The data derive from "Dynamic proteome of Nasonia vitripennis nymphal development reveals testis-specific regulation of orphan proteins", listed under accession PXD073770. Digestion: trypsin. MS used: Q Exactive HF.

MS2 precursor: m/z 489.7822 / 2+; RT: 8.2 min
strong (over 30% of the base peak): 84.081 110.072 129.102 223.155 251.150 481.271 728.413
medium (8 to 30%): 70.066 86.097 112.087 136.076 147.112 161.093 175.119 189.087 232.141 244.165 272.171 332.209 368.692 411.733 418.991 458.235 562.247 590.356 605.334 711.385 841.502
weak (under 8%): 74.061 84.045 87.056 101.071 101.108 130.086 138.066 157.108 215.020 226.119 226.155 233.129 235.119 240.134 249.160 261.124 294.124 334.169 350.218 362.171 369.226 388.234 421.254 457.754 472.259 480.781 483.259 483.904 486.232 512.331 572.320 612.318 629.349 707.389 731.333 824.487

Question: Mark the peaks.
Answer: 175.119 y1 +R, 272.171 y2 +P, 629.349 y5 +SNR, 728.413 y6 +V, 841.502 y7 +L, 421.254 y7++, 251.150 b2 +HL, 350.218 b3 +V, 707.389 b6 +SNR, 157.108 y1-H2O, 612.318 y5-NH3, 711.385 y6-NH3, 332.209 b3-H2O, 223.155 a2, 480.781 precursor-H2O++, 481.271 precursor-NH3++, 70.066 P immonium, 86.097 L/I immonium, 87.056 N immonium, 110.072 H immonium, 112.087 R-NH3 immonium

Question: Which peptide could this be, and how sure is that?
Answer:
  HLVSNRPR | 0.99